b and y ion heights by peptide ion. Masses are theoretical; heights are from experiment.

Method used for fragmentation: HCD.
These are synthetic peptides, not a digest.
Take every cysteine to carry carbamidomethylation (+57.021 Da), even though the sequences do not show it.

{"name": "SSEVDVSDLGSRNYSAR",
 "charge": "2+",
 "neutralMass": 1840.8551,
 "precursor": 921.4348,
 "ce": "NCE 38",
 "peak_mz": [175.071,175.119,246.156,304.114,333.188,403.182,455.728,496.251,512.270,518.209,569.784,610.294,613.300,617.278,662.834,704.310,720.347,755.344,769.882,819.337,834.403,877.919,910.449,1023.533,1138.560,1225.592,1232.575,1346.618,1667.751,1667.798],
 "rel": [8,26,4,20,4,6,6,5,100,11,4,10,5,2,64,1,4,1,10,2,2,1,2,4,1,1,2,1,1,1],
 "ion": ["b2","y1","y2","b3","y3","b4","y8^2","y4","y9^2","b5","y10^2","y5","y11^2","b6","y12^2","b7","y13^2","b14^2","y14^2","b8","y15^2","y16^2","y8","y9","y10","y11","b12","b13","b16","y15"]}

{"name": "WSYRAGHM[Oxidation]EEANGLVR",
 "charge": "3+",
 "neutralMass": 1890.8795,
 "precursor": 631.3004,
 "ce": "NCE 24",
 "peak_mz": [175.119,274.119,429.704,503.222,517.750,558.336,567.743,586.280,629.373,632.264,650.309,667.783,724.804,728.360,753.315,758.416,809.891,853.407,858.401,859.391,887.458,1034.494],
 "rel": [29,17,37,75,28,15,34,26,40,56,15,24,18,12,12,35,58,100,36,35,40,12],
 "ion": ["y1","b2","b7^2","b8^2","y9^2","y5","b9^2","y10^2","y6","b10^2","y12^2","b11^2","b12^2","y13^2","b13^2","y7","y14^2","y15^2","b7","b15^2","y8","y9"]}

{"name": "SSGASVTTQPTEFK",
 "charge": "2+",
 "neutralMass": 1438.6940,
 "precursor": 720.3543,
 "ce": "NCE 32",
 "peak_mz": [147.113,175.071,232.093,294.181,303.130,390.162,423.224,489.230,524.271,590.278,621.324,691.326,749.383,819.384,850.430,916.437,951.478,1050.547,1137.579,1208.616,1265.637],
 "rel": [6,11,37,21,23,10,7,4,5,3,100,1,8,2,30,1,95,29,44,5,6],
 "ion": ["y1","b2","b3","y2","b4","b5","y3","b6","y4","b7","y5","b8","y6","b9","y7","b10","y8","y9","y10","y11","y12"]}